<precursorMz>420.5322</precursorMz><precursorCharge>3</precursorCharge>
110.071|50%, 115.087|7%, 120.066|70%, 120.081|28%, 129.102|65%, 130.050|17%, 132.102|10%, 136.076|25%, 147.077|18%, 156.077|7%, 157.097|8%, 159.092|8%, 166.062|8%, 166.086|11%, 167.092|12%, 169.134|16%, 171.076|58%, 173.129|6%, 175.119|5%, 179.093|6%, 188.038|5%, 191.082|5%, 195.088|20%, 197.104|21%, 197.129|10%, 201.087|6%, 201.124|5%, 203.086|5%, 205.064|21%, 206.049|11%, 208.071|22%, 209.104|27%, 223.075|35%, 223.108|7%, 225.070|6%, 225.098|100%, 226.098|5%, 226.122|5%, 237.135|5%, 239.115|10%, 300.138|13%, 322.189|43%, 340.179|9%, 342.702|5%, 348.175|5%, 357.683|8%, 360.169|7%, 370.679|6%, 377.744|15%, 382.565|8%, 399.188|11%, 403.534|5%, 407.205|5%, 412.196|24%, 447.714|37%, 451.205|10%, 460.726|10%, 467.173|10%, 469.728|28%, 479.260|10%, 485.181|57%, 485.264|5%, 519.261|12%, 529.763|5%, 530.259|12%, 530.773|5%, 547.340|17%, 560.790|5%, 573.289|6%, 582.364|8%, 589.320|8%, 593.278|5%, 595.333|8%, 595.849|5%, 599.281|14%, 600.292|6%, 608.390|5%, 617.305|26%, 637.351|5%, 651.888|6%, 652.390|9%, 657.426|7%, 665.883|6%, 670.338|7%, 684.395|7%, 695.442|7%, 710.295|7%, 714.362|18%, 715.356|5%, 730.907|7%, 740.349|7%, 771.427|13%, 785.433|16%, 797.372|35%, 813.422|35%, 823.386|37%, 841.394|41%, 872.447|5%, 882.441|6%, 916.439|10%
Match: SHPRDFTPVCT (0.99)
Theoretical neutral mass: 1258.5765 Da; Precursor error: -1.3 ppm; Share of listed intensity explained: 36%; Bonds covered: 7 of 10; Residues the ladder does not order: S1-H2, P3-D5
Interpreted peaks: 225.10 b2, 120.07 y1, 110.07 imm(H), 841.39 b7, 823.39 b7-H2O, 223.08 y2, 469.73 b8++, 120.08 imm(F), 617.31 internal PRDFT, 412.20 b7-H2O++, 197.10 a2, 205.06 y2-H2O, 714.36 internal PRDFTP, 300.14 internal PVC, 519.26 b9++, 460.73 b8-H2O++, 740.35 b6, 370.68 b6++, 593.28 b5

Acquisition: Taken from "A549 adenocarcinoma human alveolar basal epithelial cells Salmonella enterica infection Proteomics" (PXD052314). Species in the dataset: Escherichia coli and Homo sapiens. The sample: strain: A549; material: cells. Peptides analyzed as is, no protease digest. Spectra were recorded on Orbitrap Exploris 480 using HCD fragmentation.